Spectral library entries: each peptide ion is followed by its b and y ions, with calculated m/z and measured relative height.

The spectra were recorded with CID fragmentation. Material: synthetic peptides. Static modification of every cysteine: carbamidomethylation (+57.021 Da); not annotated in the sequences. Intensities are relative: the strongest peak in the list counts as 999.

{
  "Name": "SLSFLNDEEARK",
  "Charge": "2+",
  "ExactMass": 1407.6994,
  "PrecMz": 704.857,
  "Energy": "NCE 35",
  "moz": [201.123, 288.155, 303.214, 374.185, 374.251, 431.207, 435.224, 487.749, 503.294, 548.308, 561.283, 604.799, 632.336, 661.341, 662.351, 747.363, 777.378, 861.406, 906.420, 974.490, 1035.463, 1106.500, 1121.559, 1208.591, 1262.601, 1321.675],
  "I": [12, 42, 48, 98, 98, 25, 24, 109, 124, 42, 232, 999, 384, 63, 29, 227, 88, 672, 20, 383, 18, 6, 114, 199, 82, 2],
  "label": ["b2", "b3", "y2", "y6^2", "y3", "y7^2", "b4", "y8^2", "y4", "b5", "y9^2", "y10^2", "y5", "y11^2", "b6", "y6", "b7", "y7", "b8", "y8", "b9", "b10", "y9", "y10", "b11", "y11"]
}

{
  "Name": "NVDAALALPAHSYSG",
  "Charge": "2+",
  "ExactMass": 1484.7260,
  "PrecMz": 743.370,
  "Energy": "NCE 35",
  "moz": [214.119, 326.135, 329.146, 359.661, 400.183, 413.167, 416.203, 471.220, 508.264, 537.291, 550.226, 580.807, 584.304, 621.263, 655.341, 662.338, 686.349, 705.854, 718.315, 768.425, 831.400, 865.478, 902.437, 936.515, 1015.521, 1073.574, 1086.558, 1157.595, 1160.606, 1272.622, 1323.669, 1371.690],
  "I": [4, 5, 12, 1, 16, 7, 1, 46, 3, 27, 29, 4, 119, 12, 230, 102, 40, 142, 999, 551, 359, 8, 260, 10, 104, 13, 44, 14, 15, 45, 89, 1],
  "label": ["b2", "y3", "b3", "y7^2", "b4", "y4", "y8^2", "b5", "y10^2", "b11^2", "y5", "b12^2", "b6", "y6", "b7", "b13^2", "y14^2", "b14^2", "y7", "b8", "y8", "b9", "y9", "b10", "y10", "b11", "y11", "y12", "b12", "y13", "b13", "y14"]
}

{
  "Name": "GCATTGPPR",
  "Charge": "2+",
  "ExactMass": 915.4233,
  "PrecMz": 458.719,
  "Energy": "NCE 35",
  "moz": [175.119, 218.059, 264.150, 272.172, 289.096, 314.674, 350.193, 369.224, 390.144, 426.246, 430.208, 491.192, 527.294, 548.213, 628.341, 645.266, 699.378, 742.319],
  "I": [853, 161, 24, 216, 165, 43, 125, 396, 225, 999, 441, 109, 375, 289, 313, 136, 511, 635],
  "label": ["y1", "b2", "y5^2", "y2", "b3", "y6^2", "y7^2", "y3", "b4", "y4", "y8^2", "b5", "y5", "b6", "y6", "b7", "y7", "b8"]
}

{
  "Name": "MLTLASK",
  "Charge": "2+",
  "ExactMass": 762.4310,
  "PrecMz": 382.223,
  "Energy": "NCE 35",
  "moz": [147.113, 234.145, 245.132, 260.160, 305.182, 346.180, 418.266, 459.264, 519.314, 530.301, 617.333, 632.398],
  "I": [475, 157, 349, 738, 242, 260, 110, 203, 999, 265, 310, 333],
  "label": ["y1", "y2", "b2", "y5^2", "y3", "b3", "y4", "b4", "y5", "b5", "b6", "y6"]
}

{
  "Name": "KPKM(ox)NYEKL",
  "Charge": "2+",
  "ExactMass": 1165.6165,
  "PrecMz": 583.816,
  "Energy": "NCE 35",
  "moz": [226.155, 260.197, 354.250, 389.239, 389.699, 407.194, 454.221, 471.242, 501.285, 518.268, 519.768, 615.328, 778.392, 813.381, 907.434, 941.476, 1038.529],
  "I": [95, 89, 16, 69, 69, 8, 76, 22, 57, 999, 214, 22, 22, 18, 320, 102, 87],
  "label": ["b2", "y2", "b3", "y3", "b6^2", "y6^2", "b7^2", "y7^2", "b4", "b8^2", "y8^2", "b5", "b6", "y6", "b7", "y7", "y8"]
}

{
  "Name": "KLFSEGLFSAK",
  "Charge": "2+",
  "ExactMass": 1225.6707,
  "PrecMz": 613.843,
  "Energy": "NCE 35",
  "moz": [218.150, 242.186, 283.171, 303.168, 305.182, 376.203, 388.221, 389.255, 452.250, 476.287, 493.253, 505.271, 549.795, 565.334, 605.329, 622.356, 662.351, 751.398, 775.435, 838.430, 922.503, 985.499, 1009.535, 1080.572, 1098.583],
  "I": [36, 101, 3, 22, 78, 17, 40, 60, 100, 88, 133, 65, 205, 112, 959, 182, 33, 195, 88, 450, 96, 999, 102, 264, 554],
  "label": ["y2", "b2", "y5^2", "b5^2", "y3", "y7^2", "b7^2", "b3", "y4", "b4", "y9^2", "b9^2", "y10^2", "y5", "b5", "y6", "b6", "y7", "b7", "y8", "b8", "y9", "b9", "b10", "y10"]
}

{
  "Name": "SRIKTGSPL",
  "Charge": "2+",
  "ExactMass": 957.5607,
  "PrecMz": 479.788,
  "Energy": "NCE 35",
  "moz": [229.155, 243.163, 244.140, 293.687, 316.187, 322.198, 357.224, 358.221, 365.714, 373.208, 414.240, 436.272, 474.256, 485.319, 586.367, 602.351, 643.389, 715.435, 730.421, 827.473, 871.536],
  "I": [999, 52, 61, 5, 52, 4, 107, 14, 25, 56, 219, 34, 5, 80, 60, 27, 145, 61, 571, 15, 2],
  "label": ["y2", "b4^2", "b2", "b5^2", "y3", "b6^2", "b3", "y7^2", "b7^2", "y4", "b8^2", "y8^2", "y5", "b4", "b5", "y6", "b6", "y7", "b7", "b8", "y8"]
}